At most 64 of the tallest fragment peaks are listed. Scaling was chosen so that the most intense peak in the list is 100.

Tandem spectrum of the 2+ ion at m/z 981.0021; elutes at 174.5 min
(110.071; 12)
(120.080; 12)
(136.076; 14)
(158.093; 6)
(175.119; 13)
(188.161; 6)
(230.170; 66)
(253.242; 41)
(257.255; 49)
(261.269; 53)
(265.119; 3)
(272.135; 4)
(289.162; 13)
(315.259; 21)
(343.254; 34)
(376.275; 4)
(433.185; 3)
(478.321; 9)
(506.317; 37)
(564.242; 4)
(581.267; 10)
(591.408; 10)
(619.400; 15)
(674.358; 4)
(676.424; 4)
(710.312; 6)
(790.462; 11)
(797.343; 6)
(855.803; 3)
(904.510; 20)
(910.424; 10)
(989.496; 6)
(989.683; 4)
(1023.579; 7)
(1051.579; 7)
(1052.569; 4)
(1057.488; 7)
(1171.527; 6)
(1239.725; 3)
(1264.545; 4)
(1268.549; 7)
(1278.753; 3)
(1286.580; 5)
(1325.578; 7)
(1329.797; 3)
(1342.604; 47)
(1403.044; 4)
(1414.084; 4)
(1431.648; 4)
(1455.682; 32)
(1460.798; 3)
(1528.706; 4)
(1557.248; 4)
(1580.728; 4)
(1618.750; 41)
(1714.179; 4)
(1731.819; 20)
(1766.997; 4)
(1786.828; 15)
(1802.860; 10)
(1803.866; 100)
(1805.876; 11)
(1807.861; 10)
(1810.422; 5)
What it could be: {"(+229.16)-LYIGNNFLSEYEGGR": "99%"}
Modifications: a TMT 6/10/11-plex tag on the N-terminus
Theoretical neutral mass: 1959.9893 Da
Precursor mass error: +0.2 ppm
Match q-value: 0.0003
Protein match: Protein disulfide isomerase family A, member 5 (MGAL_10B034982, A0A8B6H751)
Position in protein: 388-402
Observed mass: 1959.990 Da
Peak assignments:
(110.071; 12) unknown
(120.080; 12) immonium F
(136.076; 14) immonium Y
(158.093; 6) y1-NH3
(175.119; 13) y1
(188.161; 6) unknown
(230.170; 66) cleaved tag
(253.242; 41) unknown
(257.255; 49) unknown
(261.269; 53) unknown
(265.119; 3) unknown
(272.135; 4) y3-NH3
(289.162; 13) y3
(315.259; 21) a1
(343.254; 34) b1
(376.275; 4) unknown
(433.185; 3) GNNF internal
(478.321; 9) a2
(506.317; 37) b2
(564.242; 4) y5-NH3
(581.267; 10) y5
(591.408; 10) a3
(619.400; 15) b3
(674.358; 4) unknown
(676.424; 4) b4
(710.312; 6) y6
(790.462; 11) b5
(797.343; 6) y7
(855.803; 3) unknown
(904.510; 20) b6
(910.424; 10) y8
(989.496; 6) unknown
(989.683; 4) unknown
(1023.579; 7) a7
(1051.579; 7) b7
(1052.569; 4) unknown
(1057.488; 7) y9
(1171.527; 6) y10
(1239.725; 3) unknown
(1264.545; 4) unknown
(1268.549; 7) y11-NH3
(1278.753; 3) unknown
(1286.580; 5) unknown
(1325.578; 7) y12-NH3
(1329.797; 3) unknown
(1342.604; 47) y12
(1403.044; 4) unknown
(1414.084; 4) unknown
(1431.648; 4) unknown
(1455.682; 32) y13
(1460.798; 3) unknown
(1528.706; 4) unknown
(1557.248; 4) unknown
(1580.728; 4) unknown
(1618.750; 41) y14
(1714.179; 4) unknown
(1731.819; 20) unknown
(1766.997; 4) unknown
(1786.828; 15) unknown
(1802.860; 10) unknown
(1803.866; 100) unknown
(1805.876; 11) unknown
(1807.861; 10) unknown
(1810.422; 5) unknown

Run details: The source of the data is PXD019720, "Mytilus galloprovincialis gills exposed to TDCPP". Derived from Mytilus galloprovincialis. Digestion: trypsin. Analysis was carried out on LTQ Orbitrap Elite.